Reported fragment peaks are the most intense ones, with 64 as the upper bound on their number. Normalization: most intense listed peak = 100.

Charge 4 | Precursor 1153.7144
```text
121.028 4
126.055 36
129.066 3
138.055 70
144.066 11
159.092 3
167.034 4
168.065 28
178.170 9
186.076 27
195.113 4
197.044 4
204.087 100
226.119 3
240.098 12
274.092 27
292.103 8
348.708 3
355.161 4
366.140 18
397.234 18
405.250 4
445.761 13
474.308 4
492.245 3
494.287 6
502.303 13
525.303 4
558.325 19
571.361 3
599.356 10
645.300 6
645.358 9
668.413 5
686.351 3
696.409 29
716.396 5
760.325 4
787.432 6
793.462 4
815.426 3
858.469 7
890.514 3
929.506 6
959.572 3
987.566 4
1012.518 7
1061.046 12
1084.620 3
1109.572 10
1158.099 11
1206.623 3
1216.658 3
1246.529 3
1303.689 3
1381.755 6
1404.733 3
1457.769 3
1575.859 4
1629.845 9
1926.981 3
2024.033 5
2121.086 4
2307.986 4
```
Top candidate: no confident match
Measured neutral mass: 4610.828 Da

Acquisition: The study develops StrucGP, an algorithm for interpreting site-specific N-glycan structures on intact glycopeptides from tandem mass spectra. Intact glycopeptides from mouse brain, Drosophila cells and a mixture of four standard glycoproteins were analysed, using different combinations of desalting and enrichment columns and exoglycosidase digestions (sialidase, fucosidase, hexosaminidase, galactosidase) to validate the structure assignments. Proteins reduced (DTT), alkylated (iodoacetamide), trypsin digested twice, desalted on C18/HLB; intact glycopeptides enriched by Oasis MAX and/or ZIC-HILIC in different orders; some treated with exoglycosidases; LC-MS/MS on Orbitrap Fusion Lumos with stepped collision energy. The sample: organism: Mus musculus; material: brain; treatment: untreated; extract: C18 desalting, MAX then HILIC glycopeptide enrichment. The peptides come from proteins digested with trypsin. The peptide ions were fragmented by HCD; the mass spectrometer was Orbitrap Fusion Lumos.